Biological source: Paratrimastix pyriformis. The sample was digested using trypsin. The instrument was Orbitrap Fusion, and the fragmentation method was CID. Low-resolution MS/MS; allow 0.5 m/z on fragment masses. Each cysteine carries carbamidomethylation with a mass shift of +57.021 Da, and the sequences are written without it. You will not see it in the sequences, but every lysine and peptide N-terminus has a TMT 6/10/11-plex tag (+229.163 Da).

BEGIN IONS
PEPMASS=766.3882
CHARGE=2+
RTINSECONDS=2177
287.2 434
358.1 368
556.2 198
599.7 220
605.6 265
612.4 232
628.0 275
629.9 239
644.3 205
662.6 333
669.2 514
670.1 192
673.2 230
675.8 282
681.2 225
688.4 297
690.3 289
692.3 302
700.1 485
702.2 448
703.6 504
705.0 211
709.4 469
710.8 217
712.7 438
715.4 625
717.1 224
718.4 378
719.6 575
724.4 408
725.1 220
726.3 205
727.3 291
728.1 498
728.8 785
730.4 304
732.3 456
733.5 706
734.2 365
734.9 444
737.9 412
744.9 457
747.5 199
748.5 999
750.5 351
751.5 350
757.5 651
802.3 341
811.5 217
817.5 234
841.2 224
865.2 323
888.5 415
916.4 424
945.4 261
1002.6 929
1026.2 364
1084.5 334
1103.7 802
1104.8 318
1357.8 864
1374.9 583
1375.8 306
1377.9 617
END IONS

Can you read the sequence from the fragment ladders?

The precursor at m/z 766.3882, charge 2+, has a neutral mass of 1530.762 Da.

y series from the C-terminal end, starting value H2O + H+ (19.018):
y ion 673.2: +654.2 = an unread stretch
y ion 730.4: +57.2 = G
y ion 817.5: +87.1 = S
y ion 888.5: +71.0 = A
y ion 945.4: +56.9 = G
y ion 1002.6: +57.2 = G
y ion 1103.7: +101.1 = T
Mass difference, last y ion to MH+: 428.1 = a mass that would fit A + Q, after taking off the terminal +229.16

Beginning at a proton (1.007), read the b ions from the N-terminus:
b1 287.2: +286.2 = G with the terminal +229.16
b2 358.1: +70.9 = A
b ion 644.3: +286.2 = an unread stretch
b ion 715.4: +71.1 = A
b ion 802.3: +86.9 = S
b ion 916.4: +114.1 = maybe N, or G + G
b ion 1084.5: +168.1 = a mass that would fit A + P
b ion 1357.8: +273.3 = a mass that would fit C(+57.02) + L/I, or S + W
Last b -> MH+ - H2O (whole peptide): 156.0 = R

Joining the ladders at b 358.1 and y 1103.7: 71.0 = A
Joining the ladders at b 916.4 and y 673.2: 56.8 = G

That gives GAATGGASGG(168.1 Da)(273.3 Da)R; these steps do not settle the rest.

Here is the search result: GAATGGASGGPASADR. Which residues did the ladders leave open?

PA accounts for the 168.1 gap (calc. 168.090).
SAD accounts for the 273.3 gap (calc. 273.096).
Total: 1530.759 Da calculated, 1530.762 Da from the precursor.

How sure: 99%
Peak identities: 673.2 y7, 730.4 y8, 817.5 y9, 888.5 y10, 945.4 y11, 1002.6 y12, 1103.7 y13, 287.2 b1, 358.1 b2, 644.3 b6, 715.4 b7, 802.3 b8, 916.4 b10, 1084.5 b12, 1357.8 b15, 757.5 parent-H2O^2+, 1104.8 y13 isotope